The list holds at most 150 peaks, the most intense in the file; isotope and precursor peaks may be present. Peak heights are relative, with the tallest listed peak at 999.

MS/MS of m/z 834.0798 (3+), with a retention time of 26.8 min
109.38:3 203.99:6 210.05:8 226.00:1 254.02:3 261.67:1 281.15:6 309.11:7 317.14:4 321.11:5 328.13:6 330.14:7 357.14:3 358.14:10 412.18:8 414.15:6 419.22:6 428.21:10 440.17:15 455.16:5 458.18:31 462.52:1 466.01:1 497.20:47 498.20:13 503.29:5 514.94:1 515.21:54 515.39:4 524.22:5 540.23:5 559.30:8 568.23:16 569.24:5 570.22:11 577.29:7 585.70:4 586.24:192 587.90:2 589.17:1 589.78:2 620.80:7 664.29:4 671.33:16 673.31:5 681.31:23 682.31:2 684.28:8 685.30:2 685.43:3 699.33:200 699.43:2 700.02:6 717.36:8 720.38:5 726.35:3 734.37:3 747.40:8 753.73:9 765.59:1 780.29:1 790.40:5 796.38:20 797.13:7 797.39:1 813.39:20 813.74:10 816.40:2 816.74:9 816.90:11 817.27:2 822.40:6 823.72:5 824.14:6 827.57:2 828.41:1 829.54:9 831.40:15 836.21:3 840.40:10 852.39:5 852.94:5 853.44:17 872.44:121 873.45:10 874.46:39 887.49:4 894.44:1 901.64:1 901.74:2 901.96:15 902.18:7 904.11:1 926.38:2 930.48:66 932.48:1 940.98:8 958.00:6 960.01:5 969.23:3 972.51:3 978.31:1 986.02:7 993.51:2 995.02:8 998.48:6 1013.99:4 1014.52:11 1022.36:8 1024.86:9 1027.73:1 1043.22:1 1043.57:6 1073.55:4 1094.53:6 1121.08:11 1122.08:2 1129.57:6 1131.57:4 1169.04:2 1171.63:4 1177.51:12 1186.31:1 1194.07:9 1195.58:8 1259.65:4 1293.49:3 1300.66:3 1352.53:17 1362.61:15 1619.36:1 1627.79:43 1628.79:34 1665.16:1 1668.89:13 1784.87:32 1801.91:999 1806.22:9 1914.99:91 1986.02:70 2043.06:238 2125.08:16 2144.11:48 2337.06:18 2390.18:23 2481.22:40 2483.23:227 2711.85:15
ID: [Acetyl]-AENTGAIPPNHLGTNVPSGQLNEK
Reliability: 0.90
PTMs: acetylation on the N-terminus; Calculated mass: 2499.2354 Da; Mass error: -7.1 ppm; Intensity explained: 67%; Bond coverage: 8 of 23; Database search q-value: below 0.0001; Organism: Periconia digitata; Residues the ladder does not order: A1-E2, P9-V16, P17-K24
Labelled peaks:
1801.91,y(17)+
2043.06,y(20)+
699.33,b(7)+
586.24,b(6)+
872.44,y(8)+
1914.99,y(18)+
1986.02,y(19)+
515.21,b(5)+
2144.11,y(21)+
497.20,b(5)-H2O+
1784.87,y(17)-NH3+
458.18,b(4)+
681.31,b(7)-H2O+
796.38,b(8)+
568.23,b(6)-H2O+
671.33,y(6)-NH3+
440.17,b(4)-H2O+
498.20,b(5)-H2O+ 13C
428.21,y(8)-NH3++
873.45,y(8)+ 13C
559.30,internal PPNHL
620.80,b(12)-NH3++
1129.57,y(22)++
958.00,y(18)++
357.14,b(3)+
682.31,b(7)-H2O+ 13C
993.51,y(19)++

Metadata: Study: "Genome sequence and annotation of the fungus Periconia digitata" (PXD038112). Sample organism: Periconia digitata. The sample: strain: Y3 (CNCM I-4278); material: mycelium. Digestion enzyme: trypsin. The instrument in this experiment was timsTOF Pro.